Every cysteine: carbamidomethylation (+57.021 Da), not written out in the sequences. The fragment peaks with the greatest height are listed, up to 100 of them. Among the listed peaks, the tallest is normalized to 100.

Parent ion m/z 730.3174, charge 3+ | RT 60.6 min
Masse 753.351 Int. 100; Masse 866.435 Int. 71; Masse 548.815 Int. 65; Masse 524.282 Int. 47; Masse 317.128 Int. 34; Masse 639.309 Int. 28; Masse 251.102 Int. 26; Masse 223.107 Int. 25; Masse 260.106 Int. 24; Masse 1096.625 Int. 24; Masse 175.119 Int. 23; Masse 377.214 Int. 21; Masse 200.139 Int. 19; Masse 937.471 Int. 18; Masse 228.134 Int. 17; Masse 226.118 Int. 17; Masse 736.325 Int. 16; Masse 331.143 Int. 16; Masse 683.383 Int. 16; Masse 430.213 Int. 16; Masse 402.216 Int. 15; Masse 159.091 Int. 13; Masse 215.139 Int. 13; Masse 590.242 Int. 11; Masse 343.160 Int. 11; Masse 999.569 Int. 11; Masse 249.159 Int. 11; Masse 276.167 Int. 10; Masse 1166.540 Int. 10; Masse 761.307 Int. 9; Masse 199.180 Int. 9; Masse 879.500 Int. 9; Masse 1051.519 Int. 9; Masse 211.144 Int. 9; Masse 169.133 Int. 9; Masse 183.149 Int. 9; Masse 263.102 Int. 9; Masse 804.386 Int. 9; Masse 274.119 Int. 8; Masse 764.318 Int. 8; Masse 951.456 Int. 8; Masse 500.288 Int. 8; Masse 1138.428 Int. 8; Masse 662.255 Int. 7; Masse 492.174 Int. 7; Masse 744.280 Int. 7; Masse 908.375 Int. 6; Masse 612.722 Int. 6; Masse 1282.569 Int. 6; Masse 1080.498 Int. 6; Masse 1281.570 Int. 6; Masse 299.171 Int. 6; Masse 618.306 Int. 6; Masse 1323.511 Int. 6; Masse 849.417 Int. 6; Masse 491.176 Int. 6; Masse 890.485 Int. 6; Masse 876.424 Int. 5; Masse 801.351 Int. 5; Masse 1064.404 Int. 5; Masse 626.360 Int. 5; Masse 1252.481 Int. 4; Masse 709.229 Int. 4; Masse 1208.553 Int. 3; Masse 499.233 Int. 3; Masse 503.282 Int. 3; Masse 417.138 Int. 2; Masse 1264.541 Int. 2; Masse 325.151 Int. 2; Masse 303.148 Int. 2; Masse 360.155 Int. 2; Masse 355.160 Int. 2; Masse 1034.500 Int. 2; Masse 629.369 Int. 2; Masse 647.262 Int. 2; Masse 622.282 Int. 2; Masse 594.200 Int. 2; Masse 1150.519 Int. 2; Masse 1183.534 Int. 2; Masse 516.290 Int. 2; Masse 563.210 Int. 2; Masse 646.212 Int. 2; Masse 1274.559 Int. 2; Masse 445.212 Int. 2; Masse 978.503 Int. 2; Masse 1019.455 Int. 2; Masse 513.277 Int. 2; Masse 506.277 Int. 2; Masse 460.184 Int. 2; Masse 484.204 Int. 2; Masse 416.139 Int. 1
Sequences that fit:
1) VCGLCGNFDDNALNDFTTR [0.99]
PTMs: only the fixed ones
Elemental formula: C90H137N27O33S2
Monoisotopic mass: 2187.9314 Da
Backbone bonds with an ion: 17 of 18
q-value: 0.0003
Observed mass: 2187.930 Da
Order not fixed by the main ion series: V1-C2
Peak labels: y(6) at 753.351, y(7) at 866.435, y(4) at 524.282, b(3) at 317.128, y(5) at 639.309, b(2) at 260.106, y(1) at 175.119, y(3) at 377.214, int(LN-CO) at 200.139, y(8) at 937.471, int(LN) at 228.134, y(6)-NH3 at 736.325, int(CGL) at 331.143, b(4) at 430.213, a(4) at 402.216, b(5) at 590.242, int(LND) at 343.160, y(2) at 276.167, y(10) at 1166.540, b(7) at 761.307, y(9) at 1051.519, int(FD) at 263.102, b(10) at 1138.428, int(NFDD) at 492.174, b(7)-NH3 at 744.280, b(8) at 908.375, y(11) 13C at 1282.569, y(11) at 1281.570, int(NAL) at 299.171, b(12) at 1323.511, y(7)-NH3 at 849.417, int(CGLC) at 491.176, b(11) at 1252.481, y(11)-NH3 at 1264.541, b(6) at 647.262, y(5)-NH3 at 622.282, y(4)-H2O at 506.277, int(DDNA) at 416.139
Further peaks fit a co-eluting peptide: VREQLGPVTQEFWDNLEK, charge 3, m/z 730.04; its peaks: y(4) at 503.282, b(4) at 513.277, y(5) at 618.306, b(5) at 626.360, b(6) at 683.383, y(6) at 804.386, b(8) at 879.500, y(7) at 951.456, y(8) at 1080.498, y(9) at 1208.553

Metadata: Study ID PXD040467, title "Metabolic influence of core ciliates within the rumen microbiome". The sample comes from Bos taurus. Sample conditions: material: rumen fluid; extract: SDS lysate, in-gel tryptic digest. Digestion was done with trypsin. MS used: Q Exactive HF.